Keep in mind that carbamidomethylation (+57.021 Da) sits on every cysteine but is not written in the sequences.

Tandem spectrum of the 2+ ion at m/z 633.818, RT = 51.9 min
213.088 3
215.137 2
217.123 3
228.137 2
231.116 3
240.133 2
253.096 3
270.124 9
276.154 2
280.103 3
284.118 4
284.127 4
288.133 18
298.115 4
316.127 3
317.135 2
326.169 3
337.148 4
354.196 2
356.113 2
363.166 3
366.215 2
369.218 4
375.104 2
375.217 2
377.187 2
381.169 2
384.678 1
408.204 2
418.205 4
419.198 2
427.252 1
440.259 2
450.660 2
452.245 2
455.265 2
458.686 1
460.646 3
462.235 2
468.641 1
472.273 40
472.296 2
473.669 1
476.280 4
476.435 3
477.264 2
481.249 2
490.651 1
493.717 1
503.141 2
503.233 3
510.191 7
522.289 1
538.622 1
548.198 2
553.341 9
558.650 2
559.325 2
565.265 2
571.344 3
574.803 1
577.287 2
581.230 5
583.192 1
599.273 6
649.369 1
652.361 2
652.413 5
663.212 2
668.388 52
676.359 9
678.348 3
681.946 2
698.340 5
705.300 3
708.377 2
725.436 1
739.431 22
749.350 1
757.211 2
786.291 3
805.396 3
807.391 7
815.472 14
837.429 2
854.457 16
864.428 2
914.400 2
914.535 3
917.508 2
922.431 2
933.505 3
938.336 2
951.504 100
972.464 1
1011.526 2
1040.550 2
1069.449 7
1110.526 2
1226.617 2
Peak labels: 951.50 = y9, 668.39 = y6, 472.27 = y4, 739.43 = y7, 288.13 = a2, 854.46 = y8, 510.19 = b4-18, 581.23 = b5-18, 298.12 = b2-18, 213.09 = internal PD, 326.17 = internal PVE, 933.51 = y9-18, 571.34 = y5, 316.13 = b2, 276.15 = y2, 837.43 = y8-17, 522.29 = internal PVPVE
Leading candidate: EWPDAPVPVEK, 99%
Modifications: none | Formula: C59H87N13O18 | Calculated monoisotopic mass: 1265.6292 Da | Intensity explained: 55% | Source protein: NACHT, LRR and PYD domains-containing protein 5 (NLRP5, Q647I9) | Position in protein: 239-249 | Species: Bos taurus | Measured neutral mass: 1265.621 Da | Order taken from the database: E1-W2, P8-V9, E10-K11

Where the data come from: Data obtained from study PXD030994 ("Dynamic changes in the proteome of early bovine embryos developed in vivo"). Source species: Bos taurus. Recorded for this sample: strain: Holstein (donor dams); material: pooled embryos; setting: developed in vivo; time: 8-12 cell stage. Enzyme: trypsin. The peptides were measured on timsTOF Pro.